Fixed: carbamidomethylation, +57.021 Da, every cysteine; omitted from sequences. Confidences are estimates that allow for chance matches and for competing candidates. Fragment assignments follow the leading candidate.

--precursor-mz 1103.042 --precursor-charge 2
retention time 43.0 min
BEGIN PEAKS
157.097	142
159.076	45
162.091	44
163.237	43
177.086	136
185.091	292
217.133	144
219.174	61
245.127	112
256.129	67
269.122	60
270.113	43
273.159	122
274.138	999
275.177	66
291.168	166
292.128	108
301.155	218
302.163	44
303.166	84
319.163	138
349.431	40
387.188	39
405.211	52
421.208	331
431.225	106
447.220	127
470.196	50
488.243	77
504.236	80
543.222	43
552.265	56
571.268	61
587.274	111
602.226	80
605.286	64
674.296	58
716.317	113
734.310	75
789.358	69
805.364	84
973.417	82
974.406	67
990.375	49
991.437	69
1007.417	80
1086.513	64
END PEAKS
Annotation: {"157.097": "int(PS-CO)", "159.076": "y2-H2O", "177.086": "y2", "185.091": "int(PS)", "217.133": "int(FP-CO)", "245.127": "int(FP)", "256.129": "y3-H2O", "274.138": "y3", "291.168": "a2", "292.128": "int(YQ)", "301.155": "b2-H2O", "319.163": "b2", "405.211": "int(IFSG)", "421.208": "y4", "447.220": "b3", "504.236": "b4", "587.274": "b5-H2O", "605.286": "b5", "716.317": "b6-H2O", "805.364": "b7", "1007.417": "b9"}
Interpretation: [Acetyl]-IYQGTEADSIFSGFLIFPSA
P(correct): 40%
Lower-ranked matches: anything else, probability 60%

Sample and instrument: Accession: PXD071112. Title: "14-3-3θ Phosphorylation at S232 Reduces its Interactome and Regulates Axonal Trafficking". Species of origin: Mus musculus. Experimental condition: material: cerebral cortex; genotype: Cre control; sex: male; time: 3 months of age; extract: anti-14-3-3θ immunoprecipitation. The peptides come from proteins digested with trypsin. Instrument and fragmentation method: LTQ Orbitrap Velos, HCD.